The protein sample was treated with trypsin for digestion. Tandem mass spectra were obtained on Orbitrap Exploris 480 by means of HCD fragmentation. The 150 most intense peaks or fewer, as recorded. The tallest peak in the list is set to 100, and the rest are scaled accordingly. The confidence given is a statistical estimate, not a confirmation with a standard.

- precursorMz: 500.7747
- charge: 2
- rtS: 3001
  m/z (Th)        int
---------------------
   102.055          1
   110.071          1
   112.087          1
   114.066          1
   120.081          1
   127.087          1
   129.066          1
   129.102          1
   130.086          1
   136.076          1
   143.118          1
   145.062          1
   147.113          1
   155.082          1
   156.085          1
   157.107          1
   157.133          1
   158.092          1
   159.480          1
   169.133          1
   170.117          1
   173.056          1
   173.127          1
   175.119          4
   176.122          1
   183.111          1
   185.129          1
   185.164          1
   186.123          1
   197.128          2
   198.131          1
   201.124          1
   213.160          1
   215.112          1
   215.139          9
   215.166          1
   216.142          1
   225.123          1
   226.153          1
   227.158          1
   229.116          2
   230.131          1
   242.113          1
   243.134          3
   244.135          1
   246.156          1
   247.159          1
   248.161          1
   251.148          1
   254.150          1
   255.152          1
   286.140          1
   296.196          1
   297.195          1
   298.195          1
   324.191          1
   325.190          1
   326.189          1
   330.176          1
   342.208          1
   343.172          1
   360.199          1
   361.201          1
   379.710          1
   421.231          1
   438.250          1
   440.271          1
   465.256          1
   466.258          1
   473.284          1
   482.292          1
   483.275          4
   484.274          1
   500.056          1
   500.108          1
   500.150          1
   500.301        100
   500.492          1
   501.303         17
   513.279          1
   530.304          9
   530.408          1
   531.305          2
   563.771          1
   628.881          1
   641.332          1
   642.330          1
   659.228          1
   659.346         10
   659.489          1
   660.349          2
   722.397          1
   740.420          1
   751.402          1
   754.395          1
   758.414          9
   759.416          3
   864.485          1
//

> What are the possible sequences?
1. EIVEGLNAR [0.99]

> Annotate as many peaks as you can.
102.055,a1
112.087,imm(R-NH3)
157.107,y1-H2O
158.092,y1-NH3
175.119,y1
176.122,y1+i
185.164,internal IV-CO
201.124,internal VE-CO
213.160,internal IV
215.139,a2
216.142,a2+i
225.123,b2-H2O
229.116,internal VE
243.134,b2
244.135,b2+i
246.156,y2
247.159,y2+i
286.140,internal VEG
324.191,b3-H2O
330.176,y6²⁺
343.172,y3-NH3
360.199,y3
361.201,y3+i
379.710,y7²⁺
473.284,y4
513.279,y5-NH3
530.304,y5
531.305,y5+i
641.332,y6-H2O
642.330,y6-H2O+i
659.346,y6
660.349,y6+i
758.414,y7
759.416,y7+i

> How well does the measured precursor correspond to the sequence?
Calculation gives m/z 500.7747, hence an error of -0.1 ppm.